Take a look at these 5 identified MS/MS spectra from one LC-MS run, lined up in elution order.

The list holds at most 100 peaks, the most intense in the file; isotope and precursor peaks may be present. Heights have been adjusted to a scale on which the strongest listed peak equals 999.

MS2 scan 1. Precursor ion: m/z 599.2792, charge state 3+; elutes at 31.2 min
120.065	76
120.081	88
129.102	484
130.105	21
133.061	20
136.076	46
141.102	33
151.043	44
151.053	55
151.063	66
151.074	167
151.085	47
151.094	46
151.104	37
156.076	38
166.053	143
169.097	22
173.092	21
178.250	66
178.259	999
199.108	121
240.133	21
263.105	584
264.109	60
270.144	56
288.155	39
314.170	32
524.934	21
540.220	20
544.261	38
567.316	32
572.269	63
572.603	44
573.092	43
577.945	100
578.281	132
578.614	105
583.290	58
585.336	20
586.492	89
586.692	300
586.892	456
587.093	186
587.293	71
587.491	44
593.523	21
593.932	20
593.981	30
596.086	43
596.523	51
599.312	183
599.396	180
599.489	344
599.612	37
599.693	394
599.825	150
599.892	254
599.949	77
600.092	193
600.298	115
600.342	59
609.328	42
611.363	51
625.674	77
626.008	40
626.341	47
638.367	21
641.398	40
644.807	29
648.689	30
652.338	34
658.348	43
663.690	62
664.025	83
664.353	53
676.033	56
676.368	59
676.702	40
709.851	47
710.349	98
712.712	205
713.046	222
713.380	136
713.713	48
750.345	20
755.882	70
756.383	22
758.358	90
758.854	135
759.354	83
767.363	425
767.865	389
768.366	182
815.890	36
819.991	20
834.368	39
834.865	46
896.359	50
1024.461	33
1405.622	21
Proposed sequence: KAFYKSFSKESDDPM[+15.9949] (prob. 99%)
Mods: oxidation on M15
Matched intensity: 27%
Taxon: Homo sapiens
Stretches of unproven order: A2-K5, S6-S11
Peak identities: 263.105 y2; 767.363 b13 2+; 767.865 b13 2+ isotope; 768.366 b13 2+ 2nd isotope; 166.053 y1; 758.854 b13-NH3 2+; 578.281 p-CH4SO 3+ isotope; 199.108 y2-CH4SO; 578.614 p-CH4SO 3+ 2nd isotope; 577.945 p-CH4SO 3+; 758.358 b13-H2O 2+; 120.081 imm. F; 759.354 b13-NH3 2+ isotope; 264.109 y2 isotope; 709.851 b12 2+; 834.865 y14 2+ isotope; 136.076 imm. Y; 834.368 y14 2+; 815.890 b14 2+; 652.338 b11 2+; 638.367 b5

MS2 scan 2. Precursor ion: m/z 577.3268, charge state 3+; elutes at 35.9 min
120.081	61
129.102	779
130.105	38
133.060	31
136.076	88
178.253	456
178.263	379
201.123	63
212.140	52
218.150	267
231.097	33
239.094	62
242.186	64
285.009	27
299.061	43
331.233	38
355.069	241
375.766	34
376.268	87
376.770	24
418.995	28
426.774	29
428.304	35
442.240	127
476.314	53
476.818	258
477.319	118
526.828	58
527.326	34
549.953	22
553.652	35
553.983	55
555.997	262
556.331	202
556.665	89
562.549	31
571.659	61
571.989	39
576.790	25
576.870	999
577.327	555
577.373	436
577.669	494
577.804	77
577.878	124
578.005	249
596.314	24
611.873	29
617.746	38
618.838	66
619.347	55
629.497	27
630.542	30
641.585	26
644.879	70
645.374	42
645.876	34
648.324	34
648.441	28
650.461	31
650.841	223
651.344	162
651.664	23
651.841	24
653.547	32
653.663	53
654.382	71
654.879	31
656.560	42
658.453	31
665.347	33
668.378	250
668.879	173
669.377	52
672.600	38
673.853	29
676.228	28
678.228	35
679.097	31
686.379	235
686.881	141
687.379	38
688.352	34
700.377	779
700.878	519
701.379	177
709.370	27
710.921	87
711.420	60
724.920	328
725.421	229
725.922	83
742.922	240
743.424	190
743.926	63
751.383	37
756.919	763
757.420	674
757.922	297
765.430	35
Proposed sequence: AVRDM[+15.9949]RQTVAVGVIKA (prob. 90%)
Mods: oxidation on M5
Matched intensity: 38%
Stretches of unproven order: V2-D4, M5-G12, K15-A16
Peak identities: 700.377 b13 2+; 756.919 b14 2+; 757.420 b14 2+ isotope; 577.327 p 3+; 700.878 b13 2+ isotope; 757.922 b14 2+ 2nd isotope; 218.150 y2; 555.997 p-CH4SO 3+; 650.841 b12 2+; 556.331 p-CH4SO 3+ isotope; 701.379 b13 2+ 2nd isotope; 651.344 b12 2+ isotope; 442.240 b4; 556.665 p-CH4SO 3+ 2nd isotope; 644.879 y12 2+; 201.123 y2-NH3; 571.659 p-NH3 3+; 553.983 y15 3+ isotope; 571.989 p-NH3 3+ isotope; 331.233 y3; 553.652 y15 3+; 651.841 b12 2+ 2nd isotope

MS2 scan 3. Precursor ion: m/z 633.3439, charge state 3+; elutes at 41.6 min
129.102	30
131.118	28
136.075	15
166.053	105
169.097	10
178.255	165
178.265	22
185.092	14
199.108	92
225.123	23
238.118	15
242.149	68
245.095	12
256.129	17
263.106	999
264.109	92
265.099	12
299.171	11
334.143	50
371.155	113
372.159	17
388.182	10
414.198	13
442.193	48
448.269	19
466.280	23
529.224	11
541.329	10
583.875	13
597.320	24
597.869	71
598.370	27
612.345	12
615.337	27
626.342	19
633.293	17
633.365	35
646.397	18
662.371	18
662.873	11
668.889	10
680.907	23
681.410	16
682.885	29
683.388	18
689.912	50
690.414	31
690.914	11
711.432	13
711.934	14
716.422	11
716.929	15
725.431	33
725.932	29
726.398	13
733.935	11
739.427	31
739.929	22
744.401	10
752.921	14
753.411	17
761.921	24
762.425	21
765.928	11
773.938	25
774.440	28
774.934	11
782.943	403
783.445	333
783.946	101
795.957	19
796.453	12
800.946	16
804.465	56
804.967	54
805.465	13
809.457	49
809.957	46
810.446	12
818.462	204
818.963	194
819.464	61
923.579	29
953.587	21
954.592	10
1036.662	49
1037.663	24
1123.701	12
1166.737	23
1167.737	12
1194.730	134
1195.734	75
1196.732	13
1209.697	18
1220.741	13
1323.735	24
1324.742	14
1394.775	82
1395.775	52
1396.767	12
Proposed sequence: LQGGAKRVIISAPSADAPM[+15.9949] (prob. 99%)
Mods: oxidation on M19
Matched intensity: 76%
Taxon: Homo sapiens
Stretches of unproven order: L1-Q2, G4-R7, V8-I9
Peak identities: 263.106 y2; 782.943 b16 2+; 783.445 b16 2+ isotope; 818.462 b17 2+; 818.963 b17 2+ isotope; 1194.730 b12; 371.155 PSAD internal; 166.053 y1; 783.946 b16 2+ 2nd isotope; 199.108 y2-CH4SO; 264.109 y2 isotope; 1195.734 b12 isotope; 597.869 b12 2+; 242.149 b2; 819.464 b17 2+ 2nd isotope; 689.912 b14 2+; 334.143 y3; 809.457 b17-H2O 2+; 1036.662 b10; 442.193 PSADA internal; 809.957 b17-H2O 2+ isotope; 725.431 b15 2+; 690.414 b14 2+ isotope; 923.579 b9; 725.932 b15 2+ isotope; 774.440 b16-H2O 2+ isotope; 598.370 b12 2+ isotope; 773.938 b16-H2O 2+; 1037.663 b10 isotope; 680.907 b14-H2O 2+; 1166.737 a12; 225.123 b2-NH3; 646.397 b13 2+; 256.129 SAP internal; 372.159 PSAD internal isotope; 681.410 b14-H2O 2+ isotope; 716.929 b15-H2O 2+ isotope; 238.118 SAP-H2O internal; 185.092 PS internal; 1196.732 b12 2nd isotope; 711.432 b7; 1167.737 a12 isotope; 1123.701 b11; 245.095 y2-H2O; 299.171 b3; 716.422 b15-H2O 2+; 690.914 b14 2+ 2nd isotope; 169.097 AP internal

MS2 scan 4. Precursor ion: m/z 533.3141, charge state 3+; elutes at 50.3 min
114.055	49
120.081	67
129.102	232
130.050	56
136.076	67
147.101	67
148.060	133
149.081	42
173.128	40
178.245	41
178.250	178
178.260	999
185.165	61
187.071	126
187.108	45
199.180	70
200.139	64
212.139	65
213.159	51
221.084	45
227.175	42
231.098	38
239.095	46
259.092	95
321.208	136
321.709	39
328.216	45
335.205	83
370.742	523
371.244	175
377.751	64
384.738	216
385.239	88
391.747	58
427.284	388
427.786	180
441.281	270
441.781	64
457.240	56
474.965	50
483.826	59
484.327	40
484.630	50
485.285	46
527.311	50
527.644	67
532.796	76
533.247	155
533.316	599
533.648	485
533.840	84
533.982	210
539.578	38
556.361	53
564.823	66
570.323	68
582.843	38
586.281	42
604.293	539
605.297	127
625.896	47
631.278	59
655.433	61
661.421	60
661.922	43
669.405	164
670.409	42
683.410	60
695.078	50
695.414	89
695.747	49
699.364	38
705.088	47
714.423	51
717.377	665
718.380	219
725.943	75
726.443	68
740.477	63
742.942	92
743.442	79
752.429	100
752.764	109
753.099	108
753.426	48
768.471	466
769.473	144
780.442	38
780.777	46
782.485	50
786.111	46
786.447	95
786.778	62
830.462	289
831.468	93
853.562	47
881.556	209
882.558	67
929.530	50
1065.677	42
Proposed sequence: [+42.0106]-ASKRALVILAKGAEE (prob. 99%)
Mods: acetylation on the N-terminus
Matched intensity: 54%
Taxon: Homo sapiens
Stretches of unproven order: S2-R4, A5-L6, K11-G12
Peak identities: 717.377 y7; 533.316 p 3+; 604.293 y6; 533.648 p 3+ isotope; 768.471 b7; 830.462 y8; 441.281 b8 2+; 718.380 y7 isotope; 384.738 b7 2+; 533.982 p 3+ 2nd isotope; 881.556 b8; 669.405 b6; 769.473 b7 isotope; 148.060 y1; 605.297 y6 isotope; 259.092 y2-H2O; 831.468 y8 isotope; 742.942 y14 2+; 385.239 b7 2+ isotope; 335.205 b6 2+; 743.442 y14 2+ isotope; 725.943 b14 2+; 199.180 IL-CO internal; 726.443 b14 2+ isotope; 882.558 b8 isotope; 527.644 p-H2O 3+ isotope; 200.139 AK internal; 441.781 b8 2+ isotope; 740.477 a7; 185.165 LV-CO internal; 661.421 b13 2+; 130.050 y1-H2O; 213.159 LV internal; 527.311 p-H2O 3+; 929.530 y9; 114.055 b1; 625.896 b12 2+; 853.562 a8; 485.285 b4; 661.922 b13 2+ isotope; 1065.677 b10; 670.409 b6 isotope; 227.175 IL internal; 586.281 y6-H2O; 699.364 y7-H2O

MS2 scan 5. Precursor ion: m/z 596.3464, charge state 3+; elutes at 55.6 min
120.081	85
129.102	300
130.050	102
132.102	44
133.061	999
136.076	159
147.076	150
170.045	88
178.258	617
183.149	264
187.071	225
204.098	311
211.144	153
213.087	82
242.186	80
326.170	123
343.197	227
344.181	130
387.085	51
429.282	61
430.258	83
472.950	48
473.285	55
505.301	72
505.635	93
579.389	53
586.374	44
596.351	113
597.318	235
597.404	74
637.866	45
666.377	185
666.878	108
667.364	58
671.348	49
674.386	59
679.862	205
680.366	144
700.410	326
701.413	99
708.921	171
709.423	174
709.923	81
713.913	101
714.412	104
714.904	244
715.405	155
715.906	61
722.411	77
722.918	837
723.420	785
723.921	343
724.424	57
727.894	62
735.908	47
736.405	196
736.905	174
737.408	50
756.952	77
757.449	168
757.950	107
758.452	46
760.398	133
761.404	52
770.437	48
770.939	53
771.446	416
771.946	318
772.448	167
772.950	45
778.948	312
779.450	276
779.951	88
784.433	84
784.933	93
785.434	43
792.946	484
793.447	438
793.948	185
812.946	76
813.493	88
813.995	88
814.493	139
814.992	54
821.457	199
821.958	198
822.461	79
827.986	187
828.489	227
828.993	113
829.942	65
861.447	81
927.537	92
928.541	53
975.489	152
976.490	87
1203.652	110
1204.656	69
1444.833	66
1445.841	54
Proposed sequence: IKNKTWKFVEGLPIN (prob. 99%)
Mods: none
Matched intensity: 33%
Taxon: Homo sapiens
Stretches of unproven order: I1-K2, N3-W6, K7-E10, P13-I14
Peak identities: 133.061 y1; 722.918 b12 2+; 723.420 b12 2+ isotope; 771.446 b6; 723.921 b12 2+ 2nd isotope; 828.489 b14 2+ isotope; 343.197 y3; 827.986 b14 2+; 666.377 b11 2+; 772.448 b6 isotope; 326.170 y3-NH3; 828.993 b14 2+ 2nd isotope; 666.878 b11 2+ isotope; 714.412 b12-NH3 2+; 713.913 b12-H2O 2+; 120.081 imm. F; 242.186 b2; 1444.833 b12; 724.424 b12 2+ 3rd isotope; 1445.841 b12 isotope; 637.866 b10 2+
Probably co-isolated: IERPTYTNLNRLIGQ (3+), giving 147.076 y1; 204.098 y2; 700.410 y6; 760.398 b6; 813.493 y7; 861.447 b7; 927.537 y8; 975.489 b8

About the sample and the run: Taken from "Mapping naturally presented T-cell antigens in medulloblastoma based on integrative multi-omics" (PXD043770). The sample analysed here came from Homo sapiens. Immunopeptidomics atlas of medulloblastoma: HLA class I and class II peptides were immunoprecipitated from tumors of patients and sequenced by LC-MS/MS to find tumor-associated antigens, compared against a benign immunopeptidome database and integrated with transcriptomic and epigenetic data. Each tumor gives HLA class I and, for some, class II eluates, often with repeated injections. These are peptides measured without any protease digest. Instrument used: Orbitrap Fusion Lumos. Fragmentation used: HCD.